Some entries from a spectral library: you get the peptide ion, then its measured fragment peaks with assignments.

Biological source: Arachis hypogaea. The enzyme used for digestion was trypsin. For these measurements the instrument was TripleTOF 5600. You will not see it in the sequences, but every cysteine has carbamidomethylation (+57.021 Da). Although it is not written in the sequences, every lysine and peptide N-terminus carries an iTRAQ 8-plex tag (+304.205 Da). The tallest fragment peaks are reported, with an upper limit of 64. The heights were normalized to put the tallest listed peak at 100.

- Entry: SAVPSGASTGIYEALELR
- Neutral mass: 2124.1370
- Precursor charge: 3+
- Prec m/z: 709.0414
peak_mz Abund assignment
136.080 15
143.106 2
143.120 3
157.099 3
157.108 3 y1-H2O
158.095 6 y1-NH3
167.086 4
171.081 5
175.123 15
185.094 3
201.188 3
215.142 3
219.196 4
224.106 14
228.102 4
242.119 9
243.139 3
265.123 5
271.181 5 y2-NH3
285.159 5
288.206 21 y2
293.117 12
313.155 9
314.170 4 internal EAL
364.155 11
374.234 10
382.175 4
392.242 16 b1
393.227 4
400.181 3 internal PSGAS
417.243 5 y3
417.271 4
435.273 3
435.286 8 a2
445.273 11 b2-H2O
463.281 52 b2
465.205 3
530.328 7 y4
534.354 21 a3
561.340 4
562.347 100 b3
601.365 25 y5
712.396 3 y6-H2O
730.406 22 y6
746.438 4 b5
803.447 13 b6
874.468 6
874.491 3
874.496 7 b7
893.463 53 y7
893.502 5
1006.540 6
1006.568 4 y8
1063.557 15
1063.591 12 y9
1064.614 3
1119.563 4
1119.596 7 b10
1164.576 3
1164.628 5 y10
1215.583 3
1215.624 3
1251.645 4 y11
1251.694 3
Chance of being right: 99%